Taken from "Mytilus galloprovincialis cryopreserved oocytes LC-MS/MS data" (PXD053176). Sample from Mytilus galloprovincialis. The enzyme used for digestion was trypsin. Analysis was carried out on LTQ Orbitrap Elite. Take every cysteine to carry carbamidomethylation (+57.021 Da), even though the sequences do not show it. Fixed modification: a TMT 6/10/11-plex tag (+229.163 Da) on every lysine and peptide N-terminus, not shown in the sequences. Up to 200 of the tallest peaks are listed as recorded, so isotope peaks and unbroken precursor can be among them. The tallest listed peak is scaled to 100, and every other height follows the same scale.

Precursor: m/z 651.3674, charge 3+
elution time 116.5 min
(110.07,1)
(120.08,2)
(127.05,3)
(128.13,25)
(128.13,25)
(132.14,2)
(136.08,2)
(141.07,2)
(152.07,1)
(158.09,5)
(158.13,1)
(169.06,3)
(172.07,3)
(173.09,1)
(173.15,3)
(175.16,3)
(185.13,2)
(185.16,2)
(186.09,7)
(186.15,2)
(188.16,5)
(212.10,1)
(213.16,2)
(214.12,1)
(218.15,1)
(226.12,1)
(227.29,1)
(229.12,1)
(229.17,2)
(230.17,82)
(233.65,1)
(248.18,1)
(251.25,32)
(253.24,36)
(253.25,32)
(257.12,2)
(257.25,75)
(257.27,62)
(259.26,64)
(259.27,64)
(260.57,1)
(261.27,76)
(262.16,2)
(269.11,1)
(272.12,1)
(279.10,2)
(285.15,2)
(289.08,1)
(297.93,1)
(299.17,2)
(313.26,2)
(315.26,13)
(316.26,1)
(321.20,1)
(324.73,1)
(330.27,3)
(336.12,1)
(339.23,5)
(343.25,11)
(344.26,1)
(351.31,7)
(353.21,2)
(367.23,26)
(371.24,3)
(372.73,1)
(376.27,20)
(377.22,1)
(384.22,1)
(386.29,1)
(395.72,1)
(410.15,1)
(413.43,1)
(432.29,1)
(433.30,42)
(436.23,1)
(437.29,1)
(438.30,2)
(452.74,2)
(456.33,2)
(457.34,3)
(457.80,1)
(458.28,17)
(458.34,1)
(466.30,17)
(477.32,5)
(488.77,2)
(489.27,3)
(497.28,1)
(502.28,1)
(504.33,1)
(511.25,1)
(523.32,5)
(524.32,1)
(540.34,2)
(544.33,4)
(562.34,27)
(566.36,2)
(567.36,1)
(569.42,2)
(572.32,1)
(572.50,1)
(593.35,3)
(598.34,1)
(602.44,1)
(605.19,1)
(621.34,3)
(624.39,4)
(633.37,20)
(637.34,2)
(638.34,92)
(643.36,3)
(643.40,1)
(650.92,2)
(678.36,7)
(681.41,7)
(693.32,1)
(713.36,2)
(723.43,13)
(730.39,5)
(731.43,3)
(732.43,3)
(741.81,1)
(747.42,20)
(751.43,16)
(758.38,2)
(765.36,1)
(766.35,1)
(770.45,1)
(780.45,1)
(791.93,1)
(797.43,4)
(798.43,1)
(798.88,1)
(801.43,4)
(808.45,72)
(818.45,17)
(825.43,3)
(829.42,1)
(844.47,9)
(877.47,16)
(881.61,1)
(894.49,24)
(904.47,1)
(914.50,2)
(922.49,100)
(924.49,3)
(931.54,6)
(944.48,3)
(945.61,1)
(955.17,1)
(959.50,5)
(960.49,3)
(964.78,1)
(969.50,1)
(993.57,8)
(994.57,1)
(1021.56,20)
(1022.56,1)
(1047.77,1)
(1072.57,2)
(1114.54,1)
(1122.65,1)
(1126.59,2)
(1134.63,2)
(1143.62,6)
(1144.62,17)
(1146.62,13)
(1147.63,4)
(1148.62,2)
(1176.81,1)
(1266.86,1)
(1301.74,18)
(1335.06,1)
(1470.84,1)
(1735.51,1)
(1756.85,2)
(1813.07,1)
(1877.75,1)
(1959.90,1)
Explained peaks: 376.27 is y1 +K, 433.30 is y2 +G, 562.34 is y3 +E, 633.37 is y4 +A, 747.42 is y5 +N, 818.45 is y6 +A, 931.54 is y7 +L, 367.23 is b1 +H, 466.30 is b2 +V, 233.65 is b2²⁺, 523.32 is b3 +G, 262.16 is b3²⁺, 638.34 is b4 +D, 751.43 is b5 +L, 808.45 is b6 +G, 922.49 is b7 +N, 1021.56 is b8 +V, 544.33 is y3-H2O, 730.39 is y5-NH3, 801.43 is y6-NH3, 914.50 is y7-NH3, 395.72 is b6-H2O²⁺, 904.47 is b7-H2O, 452.74 is b7-H2O²⁺, 502.28 is b8-H2O²⁺, 339.23 is a1, 438.30 is a2, 723.43 is a5, 780.45 is a6, 894.49 is a7, 993.57 is a8, 257.12 is internal-ANA, 272.12 is internal-VGD, 285.15 is internal-LGN, 299.17 is internal-LAN, 384.22 is internal-LGNV, 110.07 is imm H, 230.17 is cleaved tag, 128.13 is reporter, 128.13 is reporter, 524.32 is b3+i, 994.57 is a8+i, 1022.56 is b8+i
ID: HVGDLGNVLANAEGK
Reliability: high, 99%
Modified residues: only the fixed ones
Elemental formula: C79[13C]8H144N22[15N]2O26
Theoretical neutral mass: 1951.0893 Da
Error: -4.6 ppm
Share of listed intensity explained: 48%
Bonds covered: 14 of 14
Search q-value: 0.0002
Protein match: Superoxide dismutase [Cu-Zn] (sod, B7UEY4)
Organism: Mytilus galloprovincialis
Order not shown by the fragments: none